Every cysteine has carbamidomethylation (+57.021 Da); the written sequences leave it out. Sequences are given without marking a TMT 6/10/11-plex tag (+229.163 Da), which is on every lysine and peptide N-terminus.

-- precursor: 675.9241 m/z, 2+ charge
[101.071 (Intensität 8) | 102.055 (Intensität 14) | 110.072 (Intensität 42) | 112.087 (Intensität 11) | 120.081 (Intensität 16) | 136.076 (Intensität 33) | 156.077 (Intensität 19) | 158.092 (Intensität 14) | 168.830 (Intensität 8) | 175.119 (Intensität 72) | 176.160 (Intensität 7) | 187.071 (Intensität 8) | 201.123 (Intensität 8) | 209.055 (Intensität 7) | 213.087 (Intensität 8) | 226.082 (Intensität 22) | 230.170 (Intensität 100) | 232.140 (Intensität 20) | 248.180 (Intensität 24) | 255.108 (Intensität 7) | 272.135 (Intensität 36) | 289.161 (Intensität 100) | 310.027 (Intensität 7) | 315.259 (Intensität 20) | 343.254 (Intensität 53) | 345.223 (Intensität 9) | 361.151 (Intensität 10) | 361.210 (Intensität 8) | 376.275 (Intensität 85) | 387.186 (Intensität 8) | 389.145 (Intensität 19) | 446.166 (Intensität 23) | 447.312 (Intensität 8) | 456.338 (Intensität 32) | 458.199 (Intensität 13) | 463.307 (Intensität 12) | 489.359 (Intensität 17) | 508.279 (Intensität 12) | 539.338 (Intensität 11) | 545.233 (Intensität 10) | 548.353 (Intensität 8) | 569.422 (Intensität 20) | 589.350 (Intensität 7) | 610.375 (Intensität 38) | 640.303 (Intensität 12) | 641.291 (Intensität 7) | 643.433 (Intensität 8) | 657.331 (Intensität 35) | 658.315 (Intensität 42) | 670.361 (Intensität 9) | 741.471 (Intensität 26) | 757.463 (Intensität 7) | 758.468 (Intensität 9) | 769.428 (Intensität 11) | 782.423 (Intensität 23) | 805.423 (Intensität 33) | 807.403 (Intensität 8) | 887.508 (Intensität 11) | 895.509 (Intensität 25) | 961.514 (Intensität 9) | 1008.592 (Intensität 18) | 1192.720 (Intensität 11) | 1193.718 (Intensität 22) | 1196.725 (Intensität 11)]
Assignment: LILGDAYK
Match probability: 99%
Modified residues: only the fixed ones
Chemical formula: C58[13C]8H109N11[15N]2O16
Theoretical neutral mass: 1349.8324 Da
Precursor mass error: +0.9 ppm
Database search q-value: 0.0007
Protein: Histidine kinase (DQK91_03075, A0A6P1ZKP8)
Species: Oceanidesulfovibrio marinus
Residues the ladder does not order: G4-D5
Annotated peaks: 230.170 -> intact tag; 376.275 -> y(1); 343.254 -> b(1); 610.375 -> y(3); 136.076 -> immonium Y; 456.338 -> b(2); 741.471 -> b(5); 895.509 -> y(6); 782.423 -> y(5); 569.422 -> b(3); 315.259 -> a(1); 1008.592 -> y(7); 539.338 -> y(2)

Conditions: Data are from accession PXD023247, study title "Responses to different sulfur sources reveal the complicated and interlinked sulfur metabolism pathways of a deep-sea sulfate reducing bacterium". This one is from Oceanidesulfovibrio marinus. Recorded for this sample: run type: fraction series; strain: CS1; material: cells. Digested with trypsin. These are HCD spectra acquired on Q Exactive Plus.